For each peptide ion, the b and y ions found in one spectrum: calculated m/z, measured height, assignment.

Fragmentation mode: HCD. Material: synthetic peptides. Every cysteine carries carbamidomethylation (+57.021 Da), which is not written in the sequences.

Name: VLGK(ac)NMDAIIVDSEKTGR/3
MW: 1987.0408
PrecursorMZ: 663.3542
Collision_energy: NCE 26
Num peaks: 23
175.119 2 y1
213.160 13 b2
270.181 2 b3
440.287 4 b4
446.230 1 y8 2+
502.772 5 y9 2+
559.314 2 y10 2+
590.326 2 y5
594.833 2 y11 2+
652.346 11 y12 2+
677.358 4 y6
717.867 11 y13 2+
774.888 40 y14 2+
792.385 10 y7
859.941 8 y15 2+
871.434 2 b8
888.451 100 y16 2+
891.453 11 y8
944.993 8 y17 2+
984.518 5 b9
1004.537 9 y9
1117.621 2 y10
1188.658 2 y11

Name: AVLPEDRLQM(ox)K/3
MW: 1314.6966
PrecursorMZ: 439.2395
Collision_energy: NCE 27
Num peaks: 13
147.113 2 y1
171.113 20 b2
284.197 2 b3
294.148 2 y2
403.713 2 y6 2+
468.234 3 y7 2+
516.761 100 y8 2+
573.303 60 y9 2+
622.837 2 y10 2+
691.392 2 y5
806.419 2 y6
935.461 4 y7
1032.514 3 y8

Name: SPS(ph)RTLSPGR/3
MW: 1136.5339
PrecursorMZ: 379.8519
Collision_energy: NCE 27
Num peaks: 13
165.100 25 y3 2+
175.119 18 y1
185.092 9 b2
208.616 11 y4 2+
232.140 12 y2
305.123 7 b5 2+
329.193 100 y3
361.665 12 b6 2+
393.733 6 y7 2+
416.225 73 y4
529.309 8 y5
609.239 10 b5
630.357 5 y6

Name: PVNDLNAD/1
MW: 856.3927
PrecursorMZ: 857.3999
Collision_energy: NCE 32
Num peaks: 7
197.128 19 b2
311.171 30 b3
319.125 3 y3
426.198 100 b4
539.282 25 b5
653.325 16 b6
724.362 11 b7

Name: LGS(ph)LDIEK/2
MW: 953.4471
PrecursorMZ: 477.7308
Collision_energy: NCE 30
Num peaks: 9
147.113 100 y1
171.113 37 b2
276.155 27 y2
338.111 14 b3
389.239 46 y3
504.266 62 y4
617.350 25 y5
784.349 24 y6
841.370 45 y7

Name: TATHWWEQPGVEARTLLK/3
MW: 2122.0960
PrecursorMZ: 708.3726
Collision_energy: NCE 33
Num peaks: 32
147.113 36 y1
173.092 13 b2
260.197 13 y2
274.140 2 b3
351.237 4 y6 2+
373.281 2 y3
392.182 2 b6 2+
411.199 32 b4
415.758 3 y7 2+
456.704 8 b7 2+
465.293 4 y8 2+
520.733 4 b8 2+
542.330 51 y10 2+
597.278 29 b5
630.430 4 y5
670.880 3 y12 2+
701.467 22 y6
763.920 12 y13 2+
783.357 30 b6
830.509 42 y7
856.960 17 y14 2+
875.918 5 b15 2+
912.400 29 b7
925.489 5 y15 2+
932.460 8 b16 2+
986.599 31 y9
989.003 2 b17 2+
1040.458 25 b8
1083.652 100 y10
1211.711 6 y11
1340.753 5 y12
1526.833 2 y13

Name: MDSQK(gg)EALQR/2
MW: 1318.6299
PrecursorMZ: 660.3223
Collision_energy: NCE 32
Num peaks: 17
175.119 28 y1
247.075 30 b2
303.178 36 y2
334.107 7 b3
416.262 32 y3
429.743 11 y6 2+
462.165 4 b4
487.299 58 y4
493.773 7 y7 2+
537.289 29 y8 2+
594.802 21 y9 2+
616.341 100 y5
704.303 7 b5
858.479 83 y6
986.538 16 y7
1073.570 32 y8
1188.597 17 y9

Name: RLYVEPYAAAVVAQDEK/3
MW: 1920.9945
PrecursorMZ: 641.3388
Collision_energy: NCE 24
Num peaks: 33
147.113 4 y1
276.155 5 y2
331.187 3 b5 2+
345.177 3 y6 2+
379.713 20 b6 2+
391.182 8 y3
394.711 9 y7 2+
430.230 4 y8 2+
433.256 1 b3
461.245 16 b7 2+
465.748 3 y9 2+
496.764 78 b8 2+
519.241 17 y4
532.282 95 b9 2+
567.801 78 b10 2+
590.278 64 y5
617.335 34 b11 2+
631.325 11 y12 2+
661.367 42 b5
666.869 10 b12 2+
689.346 100 y6
702.388 3 b13 2+
758.420 5 b6
788.415 60 y7
859.452 39 y8
921.483 27 b7
930.489 26 y9
992.520 24 b8
1001.526 12 y10
1063.557 17 b9
1134.594 30 b10
1164.589 1 y11
1233.663 5 b11

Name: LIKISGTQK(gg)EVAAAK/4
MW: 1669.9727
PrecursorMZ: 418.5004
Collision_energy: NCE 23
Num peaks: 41
145.097 2 y3 2+
147.113 14 y1
180.616 8 y4 2+
218.150 17 y2
227.175 19 b2
230.150 5 y5 2+
278.197 2 b5 2+
289.187 37 y3
306.708 1 b6 2+
355.270 4 b3
357.231 4 b7 2+
360.224 100 y4
361.889 11 b9 3+
401.882 1 y11 3+
404.903 22 b10 3+
415.740 19 y7 2+
421.261 5 b8 2+
437.926 10 b11 3+
459.293 56 y5
461.605 3 b12 3+
468.354 6 b4
479.769 11 y8 2+
482.275 56 y13 3+
508.963 1 b14 3+
519.970 90 y14 3+
530.293 6 y9 2+
542.330 5 b9 2+
555.386 4 b5
558.804 8 y10 2+
588.335 26 y6
602.320 14 y11 2+
606.851 25 b10 2+
612.408 5 b6
656.385 6 b11 2+
658.862 19 y12 2+
691.904 3 b12 2+
713.456 4 b7
722.910 5 y13 2+
727.422 1 b13 2+
830.473 4 y7
841.514 2 b8

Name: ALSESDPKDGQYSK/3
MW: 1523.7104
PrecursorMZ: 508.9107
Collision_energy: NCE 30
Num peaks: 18
147.113 5 y1
185.128 19 b2
234.145 8 y2
272.160 2 b3
397.208 4 y3
413.209 3 y7 2+
461.735 75 y8 2+
519.249 2 y9 2+
562.765 13 y10 2+
582.288 6 y5
627.286 7 y11 2+
670.802 100 y12 2+
697.315 13 y6
727.344 5 y13 2+
825.410 4 y7
922.463 21 y8
1037.490 1 y9
1124.522 3 y10

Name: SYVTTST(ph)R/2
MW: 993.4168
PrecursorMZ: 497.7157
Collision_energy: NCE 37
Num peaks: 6
175.119 42 y1
251.103 100 b2
350.171 5 b3
544.213 16 y4
645.260 44 y5
744.329 25 y6